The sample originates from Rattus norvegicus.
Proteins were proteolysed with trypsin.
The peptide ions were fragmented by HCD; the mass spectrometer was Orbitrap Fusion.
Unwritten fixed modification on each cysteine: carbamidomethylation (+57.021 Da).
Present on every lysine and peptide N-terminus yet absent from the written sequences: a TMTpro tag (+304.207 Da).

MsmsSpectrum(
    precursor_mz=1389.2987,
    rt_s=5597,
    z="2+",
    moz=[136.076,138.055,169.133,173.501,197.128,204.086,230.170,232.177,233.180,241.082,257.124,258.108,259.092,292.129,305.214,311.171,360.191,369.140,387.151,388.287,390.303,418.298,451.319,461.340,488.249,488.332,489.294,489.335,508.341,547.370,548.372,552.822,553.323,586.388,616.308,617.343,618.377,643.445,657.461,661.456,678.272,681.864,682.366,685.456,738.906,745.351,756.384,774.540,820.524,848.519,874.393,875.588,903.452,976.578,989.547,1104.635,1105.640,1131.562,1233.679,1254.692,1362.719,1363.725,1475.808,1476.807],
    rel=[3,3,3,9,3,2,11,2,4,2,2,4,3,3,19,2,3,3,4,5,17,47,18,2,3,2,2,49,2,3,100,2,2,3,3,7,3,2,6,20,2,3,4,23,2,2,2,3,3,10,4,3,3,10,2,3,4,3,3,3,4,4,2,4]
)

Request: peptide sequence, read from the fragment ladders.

Since the precursor at m/z 1389.2987 has charge 2+, its neutral mass is 2776.583 Da.

y ions, from the C-terminus, starting at water plus a proton (19.018):
y1 451.319: +432.301 = K(+304.21)
y2 548.372: +97.053 = P
y3 661.456: +113.084 = L/I
y4 774.540: +113.084 = L/I
y5 875.588: +101.048 = T
Final y -> MH+: 1902.00 = an unread stretch

Here is the b series, read from the N-terminus and starting from a proton (1.007):
b1 418.298: +417.291 = L/I with the terminal +304.21
b2 489.335: +71.037 = A
b3 586.388: +97.053 = P
b4 685.456: +99.068 = V
b5 848.519: +163.063 = Y
b6 976.578: +128.059 = Q
b7 1104.635: +128.057 = Q
b8 1233.679: +129.044 = E
b9 1362.719: +129.040 = E
b10 1475.808: +113.089 = L/I

Given the precursor mass, the b ion at 1475.808 and the y ion at 875.588 break bonds that are 427.20 apart: an unread stretch

Putting the steps together: LAPVYQQEEL(427.20 Da)TLLPK. This is not a full sequence. L = Leu or Ile.

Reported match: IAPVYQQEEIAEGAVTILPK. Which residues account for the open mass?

AEGAV accounts for the 427.20 gap (calc. 427.207).
The whole peptide comes to 2776.587 Da, against 2776.583 measured.

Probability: 99%
Peak annotations:
m/z 136.076: immonium Y
m/z 169.133: internal-PV-CO
m/z 197.128: internal-PV
m/z 241.082: internal-EE-H2O
m/z 257.124: internal-QQ
m/z 258.108: internal-QE
m/z 259.092: internal-EE
m/z 292.129: internal-YQ
m/z 305.214: cleaved tag
m/z 360.191: internal-PVY
m/z 369.140: internal-QEE-H2O
m/z 387.151: internal-QEE
m/z 390.303: a1+
m/z 418.298: b1+
m/z 451.319: y1+
m/z 461.340: a2+
m/z 488.249: internal-PVYQ
m/z 489.335: b2+
m/z 548.372: y2+
m/z 586.388: b3+
m/z 616.308: internal-PVYQQ
m/z 643.445: y3-H2O+
m/z 657.461: a4+
m/z 661.456: y3+
m/z 685.456: b4+
m/z 745.351: internal-PVYQQE
m/z 774.540: y4+
m/z 820.524: a5+
m/z 848.519: b5+
m/z 875.588: y5+
m/z 976.578: b6+
m/z 1104.635: b7+
m/z 1105.640: b7+ 13C
m/z 1233.679: b8+
m/z 1362.719: b9+
m/z 1363.725: b9+ 13C
m/z 1475.808: b10+
m/z 1476.807: b10+ 13C